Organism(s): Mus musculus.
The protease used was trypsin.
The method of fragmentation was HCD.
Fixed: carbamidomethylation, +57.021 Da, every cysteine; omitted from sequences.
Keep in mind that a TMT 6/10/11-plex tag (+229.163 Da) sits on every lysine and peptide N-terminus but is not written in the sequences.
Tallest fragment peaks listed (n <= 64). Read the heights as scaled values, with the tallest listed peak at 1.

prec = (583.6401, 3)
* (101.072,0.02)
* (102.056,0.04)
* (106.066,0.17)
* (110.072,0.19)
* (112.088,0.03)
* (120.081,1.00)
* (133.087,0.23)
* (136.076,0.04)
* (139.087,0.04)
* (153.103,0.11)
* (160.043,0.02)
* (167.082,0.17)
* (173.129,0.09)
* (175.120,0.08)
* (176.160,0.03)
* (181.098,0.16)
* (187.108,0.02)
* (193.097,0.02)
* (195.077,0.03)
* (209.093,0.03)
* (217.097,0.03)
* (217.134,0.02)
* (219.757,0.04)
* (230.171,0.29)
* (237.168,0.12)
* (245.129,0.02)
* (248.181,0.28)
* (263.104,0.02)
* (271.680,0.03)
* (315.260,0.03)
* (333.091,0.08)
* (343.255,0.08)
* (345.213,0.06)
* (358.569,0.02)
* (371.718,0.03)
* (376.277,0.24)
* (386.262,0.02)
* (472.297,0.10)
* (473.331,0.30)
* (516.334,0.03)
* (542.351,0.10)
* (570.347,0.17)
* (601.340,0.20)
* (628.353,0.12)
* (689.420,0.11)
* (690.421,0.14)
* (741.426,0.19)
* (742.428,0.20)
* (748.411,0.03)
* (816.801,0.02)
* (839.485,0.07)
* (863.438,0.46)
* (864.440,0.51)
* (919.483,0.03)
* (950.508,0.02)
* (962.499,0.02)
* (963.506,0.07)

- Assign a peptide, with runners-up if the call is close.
  LEEFDVFS[Phospho]PK 99%

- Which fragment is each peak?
  120.081 immonium F | 863.438 b5 | 473.331 y2 | 230.171 cleaved tag | 376.277 y1 | 601.340 b3 | 237.168 y2^2 | 689.420 y4-H3PO4 | 472.297 b2 | 542.351 y3-H3PO4 | 343.255 b1 | 345.213 y4-H3PO4^2 | 102.056 immonium E | 271.680 y3-H3PO4^2 | 748.411 b4 | 315.260 a1 | 962.499 b6 | 263.104 internal-FD

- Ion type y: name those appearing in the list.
  y1 and y2.

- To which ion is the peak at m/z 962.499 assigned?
  m/z 962.499 is due to b6, that is, the first 6 residues (LEEFDV), charge 1+.

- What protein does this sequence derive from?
  Rho GTPase-activating protein 7 (Dlc1, E9PXD2), residues 564 to 573.

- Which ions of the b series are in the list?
  b1, b2, b3, b4, b5 and b6.